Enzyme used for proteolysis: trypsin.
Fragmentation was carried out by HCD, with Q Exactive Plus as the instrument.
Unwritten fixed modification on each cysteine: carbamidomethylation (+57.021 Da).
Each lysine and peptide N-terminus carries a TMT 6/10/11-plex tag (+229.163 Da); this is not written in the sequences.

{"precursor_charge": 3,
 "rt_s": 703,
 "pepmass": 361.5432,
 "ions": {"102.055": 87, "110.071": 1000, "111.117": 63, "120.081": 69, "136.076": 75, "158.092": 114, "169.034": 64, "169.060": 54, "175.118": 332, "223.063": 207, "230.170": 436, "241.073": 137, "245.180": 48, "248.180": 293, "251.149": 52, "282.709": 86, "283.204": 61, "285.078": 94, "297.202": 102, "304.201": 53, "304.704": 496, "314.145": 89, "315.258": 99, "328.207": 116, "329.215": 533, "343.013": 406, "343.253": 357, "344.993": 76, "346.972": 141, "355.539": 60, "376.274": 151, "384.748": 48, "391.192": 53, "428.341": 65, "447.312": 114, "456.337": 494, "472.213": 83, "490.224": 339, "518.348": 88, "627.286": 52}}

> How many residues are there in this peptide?
It has 7 residues.

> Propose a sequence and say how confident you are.
IIHEGER [very high]

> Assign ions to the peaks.
y1: 175.118
y4: 490.224
y5: 627.286
y5^2+: 314.145
b1: 343.253
b2: 456.337
b3^2+: 297.202
y1-NH3: 158.092
y4-H2O: 472.213
a1: 315.258
a2: 428.341
precursor-H2O^3+: 355.539
IH internal: 251.149
imm. E: 102.055
imm. H: 110.071
cleaved tag: 230.170

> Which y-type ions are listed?
y1, y4 and y5.

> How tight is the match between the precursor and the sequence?
Theoretical m/z = 361.5434, thus error = -0.5 ppm.

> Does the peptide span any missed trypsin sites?
Count: 0.